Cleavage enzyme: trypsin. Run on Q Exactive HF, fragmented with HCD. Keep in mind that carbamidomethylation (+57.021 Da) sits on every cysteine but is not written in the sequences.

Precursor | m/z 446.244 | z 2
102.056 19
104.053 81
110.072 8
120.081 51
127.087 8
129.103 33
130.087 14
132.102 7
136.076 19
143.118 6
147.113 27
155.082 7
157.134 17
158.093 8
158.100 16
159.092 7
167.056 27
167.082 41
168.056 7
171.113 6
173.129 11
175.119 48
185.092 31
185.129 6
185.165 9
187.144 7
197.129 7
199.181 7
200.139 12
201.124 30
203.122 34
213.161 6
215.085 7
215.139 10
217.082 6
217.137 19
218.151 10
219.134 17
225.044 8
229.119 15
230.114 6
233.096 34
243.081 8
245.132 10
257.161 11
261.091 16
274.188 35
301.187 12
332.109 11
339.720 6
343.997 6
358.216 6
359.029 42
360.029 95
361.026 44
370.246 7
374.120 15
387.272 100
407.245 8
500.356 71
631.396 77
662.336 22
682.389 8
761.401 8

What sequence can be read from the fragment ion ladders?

At charge 2+, a precursor m/z of 446.244 gives a neutral mass of 890.473 Da.

y series from the C-terminal end, starting value H2O + H+ (19.018):
y1 175.119: +156.101 = R
y2 274.188: +99.069 = V
y3 387.272: +113.084 = L/I
y4 500.356: +113.084 = L/I
y5 631.396: +131.040 = M
Last y ion to MH+: 260.08 = a gap consistent with E + M

Combined: [260.08 Da]MLLVR. These steps give only the mass of each gap. Read L as L or I.

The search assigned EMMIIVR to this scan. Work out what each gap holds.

Gap 260.08 -> EM (260.083)
Total: 890.472 Da calculated, 890.473 Da from the precursor.

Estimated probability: 0.98
Fragment matches:
102.06,a1
104.05,immonium M
158.09,y1-NH3
175.12,y1
233.10,a2
243.08,b2-H2O
257.16,y2-NH3
261.09,b2
274.19,y2
358.22,internal MII
370.25,y3-NH3
374.12,b3-H2O
387.27,y3
500.36,y4
631.40,y5